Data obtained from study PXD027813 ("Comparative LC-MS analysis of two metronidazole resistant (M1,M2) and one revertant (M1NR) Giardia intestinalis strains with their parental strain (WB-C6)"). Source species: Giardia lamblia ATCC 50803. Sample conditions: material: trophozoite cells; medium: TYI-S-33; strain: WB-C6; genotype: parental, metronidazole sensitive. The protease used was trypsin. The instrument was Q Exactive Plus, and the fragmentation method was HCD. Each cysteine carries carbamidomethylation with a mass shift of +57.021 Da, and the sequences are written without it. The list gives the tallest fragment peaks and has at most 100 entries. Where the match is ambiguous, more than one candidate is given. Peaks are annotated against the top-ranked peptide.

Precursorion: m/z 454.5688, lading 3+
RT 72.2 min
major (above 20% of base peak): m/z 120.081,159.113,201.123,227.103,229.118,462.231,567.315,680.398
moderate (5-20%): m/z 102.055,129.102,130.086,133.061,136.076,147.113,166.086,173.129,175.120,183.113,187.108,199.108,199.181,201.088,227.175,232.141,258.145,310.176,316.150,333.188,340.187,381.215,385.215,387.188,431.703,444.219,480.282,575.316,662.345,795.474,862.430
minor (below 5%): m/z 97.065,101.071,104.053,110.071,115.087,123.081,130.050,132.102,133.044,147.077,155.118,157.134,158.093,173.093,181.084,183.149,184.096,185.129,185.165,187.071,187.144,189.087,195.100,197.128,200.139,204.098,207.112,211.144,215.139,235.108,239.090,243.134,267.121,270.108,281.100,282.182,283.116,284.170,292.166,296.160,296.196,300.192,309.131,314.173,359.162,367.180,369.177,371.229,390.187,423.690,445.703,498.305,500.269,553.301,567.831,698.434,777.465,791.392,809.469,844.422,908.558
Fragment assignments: imm. E (102.055), y1-NH3 (158.093), a2 (159.113), y1 (175.120), b2 (187.108), y2 (232.141), internal-EAI-H2O (296.160), internal-EAI (314.173), b3 (316.150), y3 (333.188), b4-H2O (369.177), b4 (387.188), y4-H2O (444.219), y4 (462.231), b5 (500.269), b6-H2O (553.301), y5 (575.316), y6 (662.345), y7 (791.392), y8-H2O (844.422), y8 (862.430)
Proposed peptide: SVEAIAESIETGR, 0.99
Modifications: none
Formula: C56H96N16O23
Theoretical neutral mass: 1360.6834 Da
Protein match: Uncharacterized protein (GL50803_0024279, A8BWU7)
Position in protein: 47-59
Precursor neutral mass: 1360.685 Da